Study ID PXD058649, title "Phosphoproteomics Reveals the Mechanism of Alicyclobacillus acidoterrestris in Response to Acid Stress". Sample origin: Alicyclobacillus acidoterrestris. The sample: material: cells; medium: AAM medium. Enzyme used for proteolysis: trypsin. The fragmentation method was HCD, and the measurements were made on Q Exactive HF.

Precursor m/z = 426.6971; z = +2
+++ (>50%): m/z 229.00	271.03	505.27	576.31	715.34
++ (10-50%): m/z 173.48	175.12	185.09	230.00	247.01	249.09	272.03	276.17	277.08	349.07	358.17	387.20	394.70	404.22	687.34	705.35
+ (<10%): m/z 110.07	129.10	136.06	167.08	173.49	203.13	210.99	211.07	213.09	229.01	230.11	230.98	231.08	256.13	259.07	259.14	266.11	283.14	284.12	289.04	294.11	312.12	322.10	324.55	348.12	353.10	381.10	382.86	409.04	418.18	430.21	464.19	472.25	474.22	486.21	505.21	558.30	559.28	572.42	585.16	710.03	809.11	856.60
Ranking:
- M[Oxidation]EATQTR 0.99
Modified residues: oxidation on M1
Matched intensity: 37%
Backbone bonds with an ion: 6 of 6
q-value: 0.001
Protein: Large ribosomal subunit protein uL22 (rplV, T0D2Q6)
Protein positions: 1-7
Taxon: Alicyclobacillus acidoterrestris
Precursor neutral mass: 851.380 Da
Order taken from the database: none
Fragment matches: 175.12 [y1]; 213.09 [b2-CH4SO]; 249.09 [a2]; 259.07 [b2-H2O]; 259.14 [y2-NH3]; 276.17 [y2]; 277.08 [b2]; 284.12 [b3-CH4SO]; 348.12 [b3]; 387.20 [y3-NH3]; 394.70 [parent-CH4SO^2]; 404.22 [y3]; 418.18 [parent-NH3^2]; 505.27 [y4]; 558.30 [y5-H2O]; 559.28 [y5-NH3]; 576.31 [y5]; 687.34 [y6-H2O]; 705.35 [y6]